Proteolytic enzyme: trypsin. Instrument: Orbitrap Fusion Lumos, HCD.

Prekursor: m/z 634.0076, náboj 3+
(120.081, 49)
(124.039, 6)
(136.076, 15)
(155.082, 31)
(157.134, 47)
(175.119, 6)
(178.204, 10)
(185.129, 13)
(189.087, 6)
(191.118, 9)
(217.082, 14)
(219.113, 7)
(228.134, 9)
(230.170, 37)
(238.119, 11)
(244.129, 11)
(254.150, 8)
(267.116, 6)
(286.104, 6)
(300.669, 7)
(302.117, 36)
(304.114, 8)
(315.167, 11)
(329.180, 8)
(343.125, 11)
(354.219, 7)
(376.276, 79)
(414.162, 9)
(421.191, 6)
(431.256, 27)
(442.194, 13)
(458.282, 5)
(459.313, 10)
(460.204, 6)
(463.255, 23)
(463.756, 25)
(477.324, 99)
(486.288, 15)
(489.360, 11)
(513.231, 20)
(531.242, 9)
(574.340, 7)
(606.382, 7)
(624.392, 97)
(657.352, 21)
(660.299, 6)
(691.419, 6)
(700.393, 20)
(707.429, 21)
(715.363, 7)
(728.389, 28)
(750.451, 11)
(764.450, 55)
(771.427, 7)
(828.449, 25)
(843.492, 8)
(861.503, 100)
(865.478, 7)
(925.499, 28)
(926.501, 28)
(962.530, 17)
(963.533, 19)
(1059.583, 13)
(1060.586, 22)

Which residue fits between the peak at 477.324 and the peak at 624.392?
For a gap of 147.068, the match is phenylalanine (F), with residue mass 147.068.

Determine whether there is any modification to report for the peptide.
Yes - oxidation on M13 and a TMT 6/10/11-plex tag on K16.

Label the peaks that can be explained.
861.503: y6-CH4SO; 477.324: y2; 624.392: y3; 376.276: y1; 764.450: y5-CH4SO; 120.081: imm. F; 157.134: a2; 230.170: whole tag; 302.117: int(PGM[Oxidation]); 926.501: y6 M+1; 925.499: y6; 431.256: y6-CH4SO++; 828.449: y5; 463.756: y6++ M+1; 463.255: y6++; 707.429: y4-CH4SO; 185.129: b2; 315.167: int(SGVA); 244.129: int(SGV); 459.313: y2-H2O; 228.134: int(GVA); 304.114: int(SES); 254.150: b3-H2O; 771.427: y4; 606.382: y3-H2O; 715.363: b8; 286.104: int(SES-H2O)

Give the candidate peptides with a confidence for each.
AISESGVAFIPGM[Oxidation]FTK[TMT6plex]
Match confidence: 99%

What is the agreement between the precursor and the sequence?
Theoretical m/z 634.0078; mass error -0.3 ppm.

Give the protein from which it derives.
Carboxylesterase 1F (Ces1f, Q91WU0), residues 243 to 258.

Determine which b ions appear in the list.
b2 and b8.